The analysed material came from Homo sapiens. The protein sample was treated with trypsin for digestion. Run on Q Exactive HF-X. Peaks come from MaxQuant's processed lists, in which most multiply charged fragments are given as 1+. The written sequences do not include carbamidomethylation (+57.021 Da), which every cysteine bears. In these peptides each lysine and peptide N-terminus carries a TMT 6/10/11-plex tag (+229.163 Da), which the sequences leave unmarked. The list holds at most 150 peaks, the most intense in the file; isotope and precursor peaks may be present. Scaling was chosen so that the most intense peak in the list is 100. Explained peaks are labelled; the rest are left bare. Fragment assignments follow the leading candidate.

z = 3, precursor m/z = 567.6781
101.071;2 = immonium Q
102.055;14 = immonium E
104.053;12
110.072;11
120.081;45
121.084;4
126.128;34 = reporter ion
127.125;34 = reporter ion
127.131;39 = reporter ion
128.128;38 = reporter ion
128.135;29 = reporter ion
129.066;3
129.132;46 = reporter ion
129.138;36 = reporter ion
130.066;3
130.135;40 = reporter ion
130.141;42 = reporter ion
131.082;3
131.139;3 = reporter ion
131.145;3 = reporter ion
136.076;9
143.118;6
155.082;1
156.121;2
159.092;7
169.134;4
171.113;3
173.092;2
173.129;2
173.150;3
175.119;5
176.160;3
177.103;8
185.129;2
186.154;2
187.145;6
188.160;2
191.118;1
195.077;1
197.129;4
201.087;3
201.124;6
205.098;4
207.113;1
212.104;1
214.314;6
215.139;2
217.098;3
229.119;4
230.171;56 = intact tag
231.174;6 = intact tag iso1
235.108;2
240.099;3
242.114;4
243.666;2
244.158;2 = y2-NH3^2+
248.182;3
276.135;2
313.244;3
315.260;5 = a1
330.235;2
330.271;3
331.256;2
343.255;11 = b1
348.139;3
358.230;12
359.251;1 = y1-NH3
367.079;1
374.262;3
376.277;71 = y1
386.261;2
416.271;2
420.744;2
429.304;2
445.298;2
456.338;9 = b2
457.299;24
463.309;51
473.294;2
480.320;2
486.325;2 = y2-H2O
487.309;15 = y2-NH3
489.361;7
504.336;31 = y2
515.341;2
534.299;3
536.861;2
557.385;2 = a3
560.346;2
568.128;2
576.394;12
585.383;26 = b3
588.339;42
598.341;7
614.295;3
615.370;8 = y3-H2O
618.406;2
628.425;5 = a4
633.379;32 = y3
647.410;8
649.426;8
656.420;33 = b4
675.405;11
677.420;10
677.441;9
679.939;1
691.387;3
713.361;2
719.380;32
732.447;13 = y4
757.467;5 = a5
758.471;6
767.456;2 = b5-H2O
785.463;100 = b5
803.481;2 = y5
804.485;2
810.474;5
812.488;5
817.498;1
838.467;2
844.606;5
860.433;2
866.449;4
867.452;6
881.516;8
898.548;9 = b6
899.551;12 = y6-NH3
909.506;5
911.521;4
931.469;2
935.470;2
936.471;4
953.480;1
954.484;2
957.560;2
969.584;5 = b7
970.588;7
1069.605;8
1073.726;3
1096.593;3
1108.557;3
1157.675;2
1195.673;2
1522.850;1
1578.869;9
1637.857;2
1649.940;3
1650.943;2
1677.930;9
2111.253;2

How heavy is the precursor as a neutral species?
Result 1700.012 Da; calc: (m/z − 1.00728) × 3.

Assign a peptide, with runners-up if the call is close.
ILEAELAVEQK (0.99)

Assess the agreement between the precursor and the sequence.
Calc. m/z 567.6781, error -0.1 ppm.

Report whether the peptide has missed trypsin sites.
Zero missed sites.

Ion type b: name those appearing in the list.
b1, b2, b3, b4, b5, b6 and b7.